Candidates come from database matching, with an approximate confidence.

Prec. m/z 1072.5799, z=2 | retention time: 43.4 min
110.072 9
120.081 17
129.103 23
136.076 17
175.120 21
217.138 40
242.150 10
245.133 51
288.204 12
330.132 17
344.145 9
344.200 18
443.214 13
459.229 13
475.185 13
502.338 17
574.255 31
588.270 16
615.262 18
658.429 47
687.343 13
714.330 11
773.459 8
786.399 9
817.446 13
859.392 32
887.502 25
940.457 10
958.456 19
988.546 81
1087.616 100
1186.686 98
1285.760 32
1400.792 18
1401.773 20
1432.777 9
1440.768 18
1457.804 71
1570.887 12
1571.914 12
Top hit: MLVDDLGDVVVTNDGVTILR
Assignment confidence: firm
Modified residues: none
Formula: C92H158N24O32S
Calculated mass: 2143.1195 Da
Error: +12.0 ppm
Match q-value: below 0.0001
Measured neutral mass: 2143.145 Da
Stretches of unproven order: M1-L2, G15-V16, T17-I18
Explained peaks:
110.072 9 none
120.081 17 none
129.103 23 none
136.076 17 none
175.120 21 y1
217.138 40 a2
242.150 10 none
245.133 51 b2
288.204 12 y2
330.132 17 int VDD
344.145 9 int DDL
344.200 18 b3
443.214 13 int LVDD
459.229 13 b4
475.185 13 none
502.338 17 y4
574.255 31 b5
588.270 16 none
615.262 18 none
658.429 47 y6
687.343 13 b6
714.330 11 none
773.459 8 y7
786.399 9 none
817.446 13 none
859.392 32 b8
887.502 25 y8
940.457 10 b9-H2O
958.456 19 b9
988.546 81 y9
1087.616 100 y10
1186.686 98 y11
1285.760 32 y12
1400.792 18 y13
1401.773 20 none
1432.777 9 none
1440.768 18 y14-NH3
1457.804 71 y14
1570.887 12 y15
1571.914 12 none

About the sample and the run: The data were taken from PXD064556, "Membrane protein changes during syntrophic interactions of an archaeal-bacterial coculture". Species listed for the study: Nitratidesulfovibrio vulgaris str. Hildenborough and Methanococcus maripaludis S2. Sample details: material: whole cells; medium: CCMA medium, anaerobic, 37 °C; time: stationary phase. Proteins were cut into peptides with trypsin. Instrument: Orbitrap Exploris 480 (fragmentation by HCD).